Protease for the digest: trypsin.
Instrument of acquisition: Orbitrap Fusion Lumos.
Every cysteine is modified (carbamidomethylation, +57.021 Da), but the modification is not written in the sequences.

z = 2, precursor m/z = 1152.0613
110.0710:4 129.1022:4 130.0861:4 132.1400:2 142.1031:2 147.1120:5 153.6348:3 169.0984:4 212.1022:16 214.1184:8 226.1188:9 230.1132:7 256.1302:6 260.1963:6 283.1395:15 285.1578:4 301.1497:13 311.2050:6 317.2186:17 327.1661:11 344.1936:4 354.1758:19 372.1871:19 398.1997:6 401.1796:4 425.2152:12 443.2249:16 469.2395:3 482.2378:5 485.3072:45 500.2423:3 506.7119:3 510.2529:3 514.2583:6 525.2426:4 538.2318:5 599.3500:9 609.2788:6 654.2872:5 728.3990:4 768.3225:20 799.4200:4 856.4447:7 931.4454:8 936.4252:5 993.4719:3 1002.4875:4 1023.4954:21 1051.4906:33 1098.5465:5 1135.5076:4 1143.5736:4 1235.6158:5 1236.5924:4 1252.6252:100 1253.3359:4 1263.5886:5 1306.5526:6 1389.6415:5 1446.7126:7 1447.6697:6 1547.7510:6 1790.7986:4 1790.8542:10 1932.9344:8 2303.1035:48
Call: ASAAAAAGGGATGHPGGGQGAENPAGLK
Probability: 99%
Formula: C94H151N33O35 | Intensity explained: 74% | Observed mass: 2302.108 Da | Stretches of unproven order: A1-A3, G8-A11, G13-H14, P15-G16, G17-Q19, P24-A25
Annotated peaks: y(1) = 147.11, y(2) = 260.20, y(3) = 317.22, y(5) = 485.31, y(6) = 599.35, y(7) = 728.40, y(8) = 799.42, y(9) = 856.44, y(12) = 1098.55, y(14) = 1252.63, y(16) = 1446.71, y(17) = 1547.75, b(3) = 230.11, b(4) = 301.15, b(5) = 372.19, b(6) = 443.22, b(7) = 514.26, b(14) = 1051.49, b(19) = 1447.67, y(1)-H2O = 129.10, y(1)-NH3 = 130.09, y(24)-NH3++ = 993.47, b(3)-H2O = 212.10, b(4)-H2O = 283.14, b(5)-H2O = 354.18, b(6)-H2O = 425.22, a(5) = 344.19, a(14) = 1023.50, parent = 2303.10, PA internal = 169.10, AAA internal = 214.12, PAG internal = 226.12, AAAA internal = 285.16, Imm-H = 110.07